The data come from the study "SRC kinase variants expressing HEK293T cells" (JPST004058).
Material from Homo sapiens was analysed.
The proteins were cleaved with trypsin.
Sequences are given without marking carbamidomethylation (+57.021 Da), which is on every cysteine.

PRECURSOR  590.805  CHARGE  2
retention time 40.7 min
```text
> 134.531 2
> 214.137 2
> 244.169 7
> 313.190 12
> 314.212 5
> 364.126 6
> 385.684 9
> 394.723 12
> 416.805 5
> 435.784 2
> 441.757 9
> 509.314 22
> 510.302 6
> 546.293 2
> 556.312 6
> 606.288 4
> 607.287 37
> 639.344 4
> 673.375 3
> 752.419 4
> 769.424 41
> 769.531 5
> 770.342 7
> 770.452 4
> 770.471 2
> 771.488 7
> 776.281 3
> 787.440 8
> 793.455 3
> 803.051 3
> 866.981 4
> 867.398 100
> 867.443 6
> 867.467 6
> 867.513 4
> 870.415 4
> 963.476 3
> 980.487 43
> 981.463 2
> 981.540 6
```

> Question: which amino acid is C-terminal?
K (lysine).

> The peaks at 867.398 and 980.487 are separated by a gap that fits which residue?
With a residue mass of 113.084, leucine or isoleucine (L/I) matches the gap of 113.089.

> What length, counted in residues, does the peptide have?
Its length is 10 residues.

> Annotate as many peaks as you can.
ion	m/z
y2+	244.169
y5+	607.287
y6+	770.342
y6++	385.684
y7+	867.398
y8+	980.487
b3+	314.212
b7+	770.452
y3-H3PO4+	313.190
y5-H3PO4+	509.314
y7-H3PO4+	769.424
y8-NH3+	963.476
y8-H3PO4++	441.757
b5-H2O+	556.312
b7-H2O+	752.419
internal PVS[Phospho]	364.126

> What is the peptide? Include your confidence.
SILPYPVS[Phospho]PK
Est. probability: 0.99

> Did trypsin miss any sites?
No site was missed.